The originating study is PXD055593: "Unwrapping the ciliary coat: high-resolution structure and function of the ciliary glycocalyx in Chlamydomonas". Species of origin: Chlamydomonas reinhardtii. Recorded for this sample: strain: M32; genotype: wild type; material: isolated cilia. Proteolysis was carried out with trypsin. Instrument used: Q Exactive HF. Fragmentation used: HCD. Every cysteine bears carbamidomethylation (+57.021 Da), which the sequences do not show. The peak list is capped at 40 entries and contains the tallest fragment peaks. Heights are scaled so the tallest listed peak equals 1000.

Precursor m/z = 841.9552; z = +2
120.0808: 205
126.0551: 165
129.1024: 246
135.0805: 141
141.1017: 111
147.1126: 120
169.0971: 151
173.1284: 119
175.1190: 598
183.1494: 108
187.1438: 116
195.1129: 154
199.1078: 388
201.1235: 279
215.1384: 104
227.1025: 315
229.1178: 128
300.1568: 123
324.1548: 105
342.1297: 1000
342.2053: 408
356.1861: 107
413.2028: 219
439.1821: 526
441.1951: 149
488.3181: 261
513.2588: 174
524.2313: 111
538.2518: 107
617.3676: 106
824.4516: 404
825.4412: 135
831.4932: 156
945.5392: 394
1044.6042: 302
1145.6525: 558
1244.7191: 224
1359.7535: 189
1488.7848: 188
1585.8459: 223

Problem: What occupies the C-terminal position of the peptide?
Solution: Arginine, R.

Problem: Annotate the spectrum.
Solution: 173.1284 -> VT-CO internal; 175.1190 -> y1; 187.1438 -> TI-CO internal; 195.1129 -> b2; 199.1078 -> PE-CO internal; 201.1235 -> VT internal; 215.1384 -> TI internal; 227.1025 -> PE internal; 324.1548 -> b3; 342.1297 -> PED internal; 439.1821 -> b4; 441.1951 -> PEDV internal; 488.3181 -> y4; 538.2518 -> b5; 617.3676 -> y5; 831.4932 -> y7; 945.5392 -> y8; 1044.6042 -> y9; 1145.6525 -> y10; 1244.7191 -> y11; 1359.7535 -> y12; 1488.7848 -> y13; 1585.8459 -> y14

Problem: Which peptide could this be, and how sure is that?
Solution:
* PPEDVTVNTIESLLR (prob. 0.99)